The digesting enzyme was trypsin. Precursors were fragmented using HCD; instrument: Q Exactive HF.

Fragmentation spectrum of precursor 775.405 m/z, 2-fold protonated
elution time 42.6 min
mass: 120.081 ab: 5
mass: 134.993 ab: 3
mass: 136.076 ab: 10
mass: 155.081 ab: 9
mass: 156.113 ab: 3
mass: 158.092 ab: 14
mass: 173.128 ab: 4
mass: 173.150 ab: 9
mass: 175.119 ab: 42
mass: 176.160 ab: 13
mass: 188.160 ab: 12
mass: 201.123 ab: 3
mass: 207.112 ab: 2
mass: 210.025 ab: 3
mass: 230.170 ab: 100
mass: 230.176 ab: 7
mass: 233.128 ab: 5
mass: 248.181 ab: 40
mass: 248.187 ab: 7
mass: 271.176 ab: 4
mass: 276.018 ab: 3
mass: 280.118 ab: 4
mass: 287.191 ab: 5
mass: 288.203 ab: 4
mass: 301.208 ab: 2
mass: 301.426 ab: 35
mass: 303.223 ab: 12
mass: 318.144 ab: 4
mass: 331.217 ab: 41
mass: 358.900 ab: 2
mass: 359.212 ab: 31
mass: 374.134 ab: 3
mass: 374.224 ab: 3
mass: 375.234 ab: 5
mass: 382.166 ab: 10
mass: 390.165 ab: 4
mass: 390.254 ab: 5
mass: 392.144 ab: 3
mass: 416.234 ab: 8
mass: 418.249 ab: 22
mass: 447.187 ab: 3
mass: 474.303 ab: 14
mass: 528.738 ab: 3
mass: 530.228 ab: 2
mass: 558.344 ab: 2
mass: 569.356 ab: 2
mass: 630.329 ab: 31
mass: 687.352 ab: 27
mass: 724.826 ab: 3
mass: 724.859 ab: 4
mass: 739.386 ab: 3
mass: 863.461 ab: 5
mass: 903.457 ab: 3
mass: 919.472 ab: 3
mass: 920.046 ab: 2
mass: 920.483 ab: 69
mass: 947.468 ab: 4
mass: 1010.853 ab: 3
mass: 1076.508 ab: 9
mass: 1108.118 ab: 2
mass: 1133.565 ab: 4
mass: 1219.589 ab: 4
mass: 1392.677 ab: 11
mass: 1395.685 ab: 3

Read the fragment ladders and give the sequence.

Precursor record: m/z 775.405 | charge 2+ | neutral mass 1548.795 Da.

The y series goes from the C-terminus, and its starting value is water plus a proton (19.018):
y1 175.119: +156.101 = R
y2 288.203: +113.084 = L/I
y3 375.234: +87.031 = S
y4 474.303: +99.069 = V
y? 863.461: +389.158 = a stretch that the mass alone does not identify
y? 920.483: +57.022 = G
y? 1219.589: +299.106 = a stretch that the mass alone does not identify
Remainder from the last y ion to MH+: 330.21 = T with the terminal +229.16

From the N-terminus, the b series, with one proton (1.007) as its origin:
b1 331.217: +330.210 = T with the terminal +229.16
b2 418.249: +87.032 = S
b4 630.329: +212.080 = maybe D + P; order not shown
b5 687.352: +57.023 = G
b7 947.468: +260.116 = maybe L/I + M(+15.99), or P + Y; order not shown
b8 1076.508: +129.040 = tentatively E

Result: [TMT6plex]-TS[212.080]G[260.116][129.040]VSLR, incomplete where a mass is shown. Each L may be isoleucine.

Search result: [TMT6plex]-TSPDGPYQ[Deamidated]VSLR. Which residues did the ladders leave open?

PD weighs 212.080, for the gap of 212.080.
PY weighs 260.116, for the gap of 260.116.
Q[Deamidated] weighs 129.043, for the gap of 129.040.
Peptide mass: 1548.799 Da (calculated).

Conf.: near certain
Explained peaks: 136.08 (Imm-Y), 155.08 (int GP), 158.09 (y1-NH3), 173.13 (int SL-CO), 175.12 (y1), 201.12 (int SL), 230.17 (tag ion), 271.18 (y2-NH3), 288.20 (y2), 303.22 (a1), 318.14 (int GPY), 331.22 (b1), 375.23 (y3), 390.17 (int PYQ[Deamidated]), 390.25 (a2), 418.25 (b2), 447.19 (int GPYQ[Deamidated]), 474.30 (y4), 530.23 (int PDGPY), 630.33 (b4), 687.35 (b5), 863.46 (y7), 903.46 (y8-NH3), 919.47 (a7), 920.48 (y8), 947.47 (b7), 1076.51 (b8), 1219.59 (y11)